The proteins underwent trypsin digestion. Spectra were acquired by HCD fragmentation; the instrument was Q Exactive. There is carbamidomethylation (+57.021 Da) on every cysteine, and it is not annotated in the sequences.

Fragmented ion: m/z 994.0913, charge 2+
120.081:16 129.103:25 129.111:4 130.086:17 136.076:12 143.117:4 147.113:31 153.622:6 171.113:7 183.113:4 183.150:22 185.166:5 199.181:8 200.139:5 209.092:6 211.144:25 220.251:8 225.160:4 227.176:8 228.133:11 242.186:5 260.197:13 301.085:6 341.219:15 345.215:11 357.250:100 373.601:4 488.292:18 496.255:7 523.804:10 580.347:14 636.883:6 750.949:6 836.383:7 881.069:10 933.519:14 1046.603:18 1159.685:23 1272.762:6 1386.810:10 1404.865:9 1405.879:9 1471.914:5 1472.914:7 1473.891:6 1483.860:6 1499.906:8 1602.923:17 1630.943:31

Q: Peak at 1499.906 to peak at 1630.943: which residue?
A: For a gap of 131.037, the match is methionine (M), with residue mass 131.040.

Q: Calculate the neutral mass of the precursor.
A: 1986.168 Da [(m/z − 1.00728) × 2].

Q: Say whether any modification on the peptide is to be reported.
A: Modified: yes (cyclisation to pyroglutamate on the N-terminus).

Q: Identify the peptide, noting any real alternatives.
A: (-17.03)-QDIRPLNIIILNLMPLK
Confidence: high, 99%

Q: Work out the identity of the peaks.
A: 129.103 -> y1-H2O, 130.086 -> y1-NH3, 147.113 -> y1, 183.150 -> int. PL-CO, 199.181 -> int. II-CO, 200.139 -> int. LN-CO, 211.144 -> int. PL, 227.176 -> int. II, 228.133 -> int. LN, 242.186 -> y2-H2O, 260.197 -> y2, 341.219 -> int. LNI, 357.250 -> y3, 488.292 -> y4, 496.255 -> b4, 523.804 -> b9(2+), 580.347 -> b10(2+), 636.883 -> b11(2+), 881.069 -> y15(2+), 933.519 -> b8, 1046.603 -> b9, 1159.685 -> b10, 1272.762 -> b11, 1386.810 -> b12, 1499.906 -> b13, 1630.943 -> b14